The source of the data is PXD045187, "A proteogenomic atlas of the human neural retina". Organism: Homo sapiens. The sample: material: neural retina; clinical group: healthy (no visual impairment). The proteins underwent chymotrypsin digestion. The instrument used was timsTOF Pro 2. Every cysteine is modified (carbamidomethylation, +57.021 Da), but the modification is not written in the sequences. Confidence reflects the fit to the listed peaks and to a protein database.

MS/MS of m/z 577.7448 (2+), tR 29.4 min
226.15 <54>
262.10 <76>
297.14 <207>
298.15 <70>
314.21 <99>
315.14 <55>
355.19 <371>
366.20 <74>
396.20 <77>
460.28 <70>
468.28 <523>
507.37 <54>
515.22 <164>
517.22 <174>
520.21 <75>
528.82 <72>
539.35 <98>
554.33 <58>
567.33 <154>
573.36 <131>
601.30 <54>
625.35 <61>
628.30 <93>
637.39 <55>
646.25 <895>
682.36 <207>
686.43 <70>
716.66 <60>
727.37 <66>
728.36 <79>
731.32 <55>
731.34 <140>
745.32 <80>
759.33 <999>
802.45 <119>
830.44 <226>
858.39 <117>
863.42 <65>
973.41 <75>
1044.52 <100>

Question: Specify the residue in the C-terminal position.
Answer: Y = tyrosine.

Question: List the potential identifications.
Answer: MCPQEIVDY
Confidence: almost certain, 99%

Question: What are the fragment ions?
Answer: 646.25 is b5, 731.34 is a6, 759.33 is b6, 858.39 is b7, 863.42 is y7, 973.41 is b8

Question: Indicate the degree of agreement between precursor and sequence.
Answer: The calculated value is m/z 577.7465, and the resulting error is -2.9 ppm.

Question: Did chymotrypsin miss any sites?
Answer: Zero missed sites.

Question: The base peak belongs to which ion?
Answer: At m/z 759.33: b6, corresponding to the first 6 residues (MCPQEI), charge 1+.

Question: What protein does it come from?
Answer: Acyl carrier protein, mitochondrial (NDUFAB1, O14561), residues 139 to 147.